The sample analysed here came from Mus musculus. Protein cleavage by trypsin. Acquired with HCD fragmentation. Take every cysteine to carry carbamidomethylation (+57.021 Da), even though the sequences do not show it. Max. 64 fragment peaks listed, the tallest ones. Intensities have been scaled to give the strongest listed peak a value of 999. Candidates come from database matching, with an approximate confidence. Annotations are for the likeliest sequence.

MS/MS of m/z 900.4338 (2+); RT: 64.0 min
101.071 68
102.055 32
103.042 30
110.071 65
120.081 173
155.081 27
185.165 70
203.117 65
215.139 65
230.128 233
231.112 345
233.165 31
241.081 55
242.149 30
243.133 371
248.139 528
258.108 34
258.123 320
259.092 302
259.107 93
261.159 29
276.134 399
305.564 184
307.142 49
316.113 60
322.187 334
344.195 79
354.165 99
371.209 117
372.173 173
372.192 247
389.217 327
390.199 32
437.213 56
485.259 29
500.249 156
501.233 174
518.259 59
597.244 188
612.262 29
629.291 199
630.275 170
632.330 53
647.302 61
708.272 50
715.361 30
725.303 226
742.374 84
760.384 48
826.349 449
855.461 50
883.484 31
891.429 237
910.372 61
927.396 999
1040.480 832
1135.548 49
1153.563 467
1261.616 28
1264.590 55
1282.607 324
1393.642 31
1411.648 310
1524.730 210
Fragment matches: a1 101.071 | Imm-E 102.055 | Imm-F 120.081 | LT internal 215.139 | FL-28 internal 233.165 | EE-18 internal 241.081 | LE internal 243.133 | a2 248.139 | b2-18 258.123 | EE internal 259.092 | b2-17 259.107 | FL internal 261.159 | b2 276.134 | y2 322.187 | LEE-18 internal 354.165 | b3-18 371.209 | LEE internal 372.173 | b3-17 372.192 | b3 389.217 | FLE internal 390.199 | y3 437.213 | LEEL internal 485.259 | b4-18 500.249 | b4-17 501.233 | b4 518.259 | y4 597.244 | b5-18 629.291 | b5-17 630.275 | b5 647.302 | y5-17 708.272 | y5 725.303 | b6-18 742.374 | b6 760.384 | y6 826.349 | b7-18 855.461 | prec-18(2+) 891.429 | y7-17 910.372 | y7 927.396 | y8 1040.480 | y9-18 1135.548 | y9 1153.563 | y10-18 1264.590 | y10 1282.607 | y11-18 1393.642 | y11 1411.648 | y12 1524.730
Call: QFLEELLTTQCDRF - firm, 99%
Mass error: -1.6 ppm
Matched intensity: 87%
Cleavages seen: 11 of 13
Neutral mass: 1798.853 Da
Order not fixed by the main ion series: Q1-F2, R13-F14